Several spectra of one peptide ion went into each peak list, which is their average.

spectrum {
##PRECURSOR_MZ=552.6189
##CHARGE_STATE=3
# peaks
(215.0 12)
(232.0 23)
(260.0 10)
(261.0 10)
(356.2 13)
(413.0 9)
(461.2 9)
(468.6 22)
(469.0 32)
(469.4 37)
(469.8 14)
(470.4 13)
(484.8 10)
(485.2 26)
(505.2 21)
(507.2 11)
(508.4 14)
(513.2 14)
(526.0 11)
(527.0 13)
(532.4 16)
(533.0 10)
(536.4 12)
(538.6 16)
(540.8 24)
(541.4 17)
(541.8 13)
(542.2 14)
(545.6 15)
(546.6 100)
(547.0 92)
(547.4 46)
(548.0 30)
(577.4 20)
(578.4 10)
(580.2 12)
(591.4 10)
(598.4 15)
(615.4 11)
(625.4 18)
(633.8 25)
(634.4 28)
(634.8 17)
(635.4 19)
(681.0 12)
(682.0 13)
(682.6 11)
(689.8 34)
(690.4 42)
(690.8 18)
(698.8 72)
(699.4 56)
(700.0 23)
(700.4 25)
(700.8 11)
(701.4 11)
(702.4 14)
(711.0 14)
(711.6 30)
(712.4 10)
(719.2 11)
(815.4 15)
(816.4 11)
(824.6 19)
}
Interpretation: C(cam)VENTDLILIHSNK
Certainty: 99%
Mods: carbamidomethylation on C1
Calculated monoisotopic mass: 1654.8349 Da
Stretches of unproven order: C1-E3, N4-T5, I10-K14
Annotation: {"413.0": "y7 2+", "469.4": "y8 2+", "485.2": "y4 or b4-H2O", "527.0": "y9 2+", "546.6": "precursor-H2O 3+", "577.4": "y10 2+ or b10-H2O 2+", "598.4": "y5", "634.4": "y11 2+", "698.8": "b12 2+ or y12 2+", "711.6": "y6", "712.4": "y6 isotope", "719.2": "b6", "824.6": "y7"}

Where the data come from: Taxonomy: Danio rerio. Ion dissociation was performed by CID. Fragment m/z values are accurate only to about 0.5.